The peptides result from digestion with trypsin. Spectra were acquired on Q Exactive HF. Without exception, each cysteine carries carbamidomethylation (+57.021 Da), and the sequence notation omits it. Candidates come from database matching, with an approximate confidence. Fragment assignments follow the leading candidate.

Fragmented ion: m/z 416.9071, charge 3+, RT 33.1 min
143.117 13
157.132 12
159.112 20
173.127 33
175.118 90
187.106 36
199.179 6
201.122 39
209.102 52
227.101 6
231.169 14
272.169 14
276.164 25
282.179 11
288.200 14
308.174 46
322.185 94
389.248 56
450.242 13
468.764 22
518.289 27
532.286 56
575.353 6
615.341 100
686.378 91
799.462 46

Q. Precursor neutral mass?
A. 1247.699 Da, found by subtracting 1.00728 from the m/z and multiplying the difference by 3.

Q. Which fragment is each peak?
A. 175.118 y1, 276.164 y2, 389.248 y3, 518.289 y4, 615.341 y5, 308.174 y5^2, 686.378 y6, 799.462 y7, 468.764 y8^2, 450.242 b5, 209.102 int. AH, 227.101 int. PE, 282.179 int. IAP, 322.185 int. IAH

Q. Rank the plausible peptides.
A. GAIAHIAPEITR
ID confidence: confident

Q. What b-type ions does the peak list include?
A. b5.

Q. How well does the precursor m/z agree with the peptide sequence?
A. Error in ppm: +0.7 (calculated m/z 416.9068).

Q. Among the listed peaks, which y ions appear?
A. y1, y2, y3, y4, y5, y6, y7 and y8.